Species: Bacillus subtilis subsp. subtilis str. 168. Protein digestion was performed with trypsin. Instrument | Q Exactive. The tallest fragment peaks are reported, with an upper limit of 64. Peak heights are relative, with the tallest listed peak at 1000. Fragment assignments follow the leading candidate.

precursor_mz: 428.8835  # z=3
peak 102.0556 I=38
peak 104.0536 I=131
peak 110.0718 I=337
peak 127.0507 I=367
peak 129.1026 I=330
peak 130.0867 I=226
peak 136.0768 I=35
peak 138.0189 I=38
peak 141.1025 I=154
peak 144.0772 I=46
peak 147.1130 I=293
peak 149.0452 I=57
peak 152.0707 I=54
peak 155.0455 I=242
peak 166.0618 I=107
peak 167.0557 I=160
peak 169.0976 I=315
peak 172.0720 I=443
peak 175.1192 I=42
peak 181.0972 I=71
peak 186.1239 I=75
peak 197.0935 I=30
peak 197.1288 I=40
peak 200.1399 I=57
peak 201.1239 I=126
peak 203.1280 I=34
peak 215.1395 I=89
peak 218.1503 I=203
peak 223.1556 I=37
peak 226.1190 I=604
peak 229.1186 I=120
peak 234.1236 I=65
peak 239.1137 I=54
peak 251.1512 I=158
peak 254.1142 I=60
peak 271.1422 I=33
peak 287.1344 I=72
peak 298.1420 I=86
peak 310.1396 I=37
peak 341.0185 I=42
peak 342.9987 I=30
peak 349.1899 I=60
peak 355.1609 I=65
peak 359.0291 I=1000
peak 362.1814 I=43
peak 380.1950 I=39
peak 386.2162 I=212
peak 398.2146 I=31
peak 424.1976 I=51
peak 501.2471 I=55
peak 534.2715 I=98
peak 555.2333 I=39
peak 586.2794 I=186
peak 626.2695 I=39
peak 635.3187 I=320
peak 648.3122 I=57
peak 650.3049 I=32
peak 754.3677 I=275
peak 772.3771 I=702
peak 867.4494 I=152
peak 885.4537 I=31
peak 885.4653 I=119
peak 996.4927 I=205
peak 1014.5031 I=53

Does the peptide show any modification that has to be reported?
No, none to report.

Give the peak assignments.
imm(E) 102.0556, imm(M) 104.0536, imm(H) 110.0718, y1-H2O 129.1026, y1-NH3 130.0867, a2 144.0772, y1 147.1130, b2-NH3 155.0455, b2 172.0720, y2-H2O 200.1399, y2-NH3 201.1239, y2 218.1503, internal IH-CO 223.1556, internal VE 229.1186, internal HT 239.1137, internal IH 251.1512, b3-NH3 254.1142, b3 271.1422, internal TNA 287.1344, y3 349.1899, internal EIH-H2O 362.1814, internal EIH 380.1950, internal HTNA 424.1976, y5 534.2715, y6 635.3187, y7-H2O 754.3677, y7 772.3771, y8-H2O 867.4494, y8 885.4653, y9-H2O 996.4927, y9 1014.5031

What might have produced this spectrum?
GNVEIHTNAMAK
Reliability: 99%

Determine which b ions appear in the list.
b2 and b3.

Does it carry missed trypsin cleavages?
It has none.

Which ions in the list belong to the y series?
y1, y2, y3, y5, y6, y7, y8 and y9.